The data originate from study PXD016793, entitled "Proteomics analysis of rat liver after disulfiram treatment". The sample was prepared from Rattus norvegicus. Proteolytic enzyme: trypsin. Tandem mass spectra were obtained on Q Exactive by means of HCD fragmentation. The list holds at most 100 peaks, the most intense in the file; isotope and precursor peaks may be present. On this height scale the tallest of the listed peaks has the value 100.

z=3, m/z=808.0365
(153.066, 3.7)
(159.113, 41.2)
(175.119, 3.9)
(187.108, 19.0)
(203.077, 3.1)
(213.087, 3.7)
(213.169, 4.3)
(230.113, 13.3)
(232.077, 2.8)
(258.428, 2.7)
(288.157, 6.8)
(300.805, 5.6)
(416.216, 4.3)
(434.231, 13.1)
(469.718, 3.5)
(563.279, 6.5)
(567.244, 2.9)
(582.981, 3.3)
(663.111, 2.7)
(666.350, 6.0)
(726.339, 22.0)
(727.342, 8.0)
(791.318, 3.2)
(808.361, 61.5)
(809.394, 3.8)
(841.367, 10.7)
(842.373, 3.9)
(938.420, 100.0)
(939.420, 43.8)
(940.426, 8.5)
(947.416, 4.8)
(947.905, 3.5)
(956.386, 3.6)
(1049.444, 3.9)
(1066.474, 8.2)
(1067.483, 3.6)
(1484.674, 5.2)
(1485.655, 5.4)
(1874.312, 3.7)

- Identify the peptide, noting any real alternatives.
    SVTQLHGKEDC[Carbamidomethyl]TQPDYEATSR | confident

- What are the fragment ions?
  - 159.113: a2
- 175.119: y1
- 187.108: b2
- 213.087: internal PD
- 230.113: internal TQ
- 288.157: b3
- 416.216: b4
- 434.231: y4
- 469.718: y8++
- 563.279: y5
- 666.350: b6
- 726.339: y6
- 727.342: y6 13C
- 841.367: y7
- 842.373: y7 13C
- 938.420: y8
- 939.420: y8 13C
- 940.426: y8 13C2
- 947.416: y16++
- 1049.444: y9-NH3
- 1066.474: y9
- 1067.483: y9 13C
- 1484.674: b13